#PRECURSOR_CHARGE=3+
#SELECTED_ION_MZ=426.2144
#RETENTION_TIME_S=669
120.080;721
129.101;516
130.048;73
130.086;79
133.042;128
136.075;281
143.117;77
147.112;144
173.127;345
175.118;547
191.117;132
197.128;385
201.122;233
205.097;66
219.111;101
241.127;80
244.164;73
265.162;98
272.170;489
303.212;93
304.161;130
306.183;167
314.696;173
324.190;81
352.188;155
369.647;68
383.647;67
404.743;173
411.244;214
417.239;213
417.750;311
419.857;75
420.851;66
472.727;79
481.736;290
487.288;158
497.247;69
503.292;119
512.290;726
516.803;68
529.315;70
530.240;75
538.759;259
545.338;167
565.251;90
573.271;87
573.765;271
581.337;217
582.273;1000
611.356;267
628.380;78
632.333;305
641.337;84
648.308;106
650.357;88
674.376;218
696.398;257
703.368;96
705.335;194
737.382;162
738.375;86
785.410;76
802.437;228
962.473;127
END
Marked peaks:
y1: 175.118
y2: 304.161
y3: 417.239
y4: 545.338
y5: 674.376
y6: 802.437
y7: 962.473
y7^2+: 481.736
y8^2+: 538.759
y9^2+: 582.273
b2: 201.122
y6-17: 785.410
y7-18^2+: 472.727
y8-17^2+: 530.240
y9-18^2+: 573.271
y9-17^2+: 573.765
a2: 173.127
imm. C(cam): 133.042
Match: ISNC(cam)QEKLER
Match confidence: confident, 99%
Modified residues: carbamidomethylation on C4 | Calculated monoisotopic mass: 1275.6241 Da | Intensity explained: 35% | Backbone bonds with an ion: 9 of 9 | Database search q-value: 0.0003 | Protein's organism: Caenorhabditis elegans | Precursor neutral mass: 1275.621 Da | Residues whose order the peaks leave open: none

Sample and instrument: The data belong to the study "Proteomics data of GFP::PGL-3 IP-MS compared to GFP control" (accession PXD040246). The sample was sourced from Caenorhabditis elegans. Recorded for this sample: material: embryos; treatment: heat stress (26 °C); extract: GFP-Trap immunoprecipitation. The digesting enzyme was trypsin. Fragmentation: HCD; instrument: Orbitrap Exploris 480.